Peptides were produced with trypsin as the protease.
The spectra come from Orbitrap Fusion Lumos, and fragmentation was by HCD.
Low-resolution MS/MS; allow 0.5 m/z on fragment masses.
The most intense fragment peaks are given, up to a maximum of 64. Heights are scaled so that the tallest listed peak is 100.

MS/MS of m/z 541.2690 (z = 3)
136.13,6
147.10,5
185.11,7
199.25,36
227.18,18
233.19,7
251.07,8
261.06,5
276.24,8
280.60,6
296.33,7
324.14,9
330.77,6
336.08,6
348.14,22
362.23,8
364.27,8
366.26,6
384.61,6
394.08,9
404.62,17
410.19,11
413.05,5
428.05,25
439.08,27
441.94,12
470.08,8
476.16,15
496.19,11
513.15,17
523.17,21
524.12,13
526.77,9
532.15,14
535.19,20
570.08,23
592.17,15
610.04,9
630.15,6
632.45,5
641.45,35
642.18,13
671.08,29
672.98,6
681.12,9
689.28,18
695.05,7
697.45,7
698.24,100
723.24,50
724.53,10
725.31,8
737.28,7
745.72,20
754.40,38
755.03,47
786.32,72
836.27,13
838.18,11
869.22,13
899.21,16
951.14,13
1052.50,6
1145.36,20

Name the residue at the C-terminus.
K, that is, lysine.

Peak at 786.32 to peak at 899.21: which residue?
They sit 112.89 apart, and that matches leucine or isoleucine (L/I) (residue mass 113.08).

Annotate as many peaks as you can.
ion	m/z
immonium Y	136.13
y(1)	147.10
b(2)	227.18
y(5)²⁺	336.08
b(6)²⁺	362.23
y(6)-H2O²⁺	384.61
y(6)²⁺	394.08
y(3)	439.08
b(8)²⁺	476.16
b(9)²⁺	526.77
parent-H2O³⁺	535.19
y(4)	570.08
b(5) or b(10)²⁺	592.17
y(10)²⁺	641.45
y(5)	671.08
y(11)-H2O²⁺	689.28
y(11)²⁺	698.24
b(6)	723.24
y(12)-H2O²⁺	745.72
y(12)²⁺	755.03
y(6)	786.32
b(7)	836.27
y(7)	899.21
b(9)	1052.50
y(9)	1145.36

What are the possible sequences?
ILIHDMLDTMYEK
Confidence: 0.99
Other possibilities: n/a

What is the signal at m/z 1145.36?
The peak at m/z 1145.36 is y(9): the last 9 residues (DMLDTMYEK), charge 1+.

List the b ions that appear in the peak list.
b2, b6, b7, b8 and b9.

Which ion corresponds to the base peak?
You are looking at y(11)²⁺ at m/z 698.24, which corresponds to the last 11 residues (IHDMLDTMYEK), charge 2+.

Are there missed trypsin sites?
No.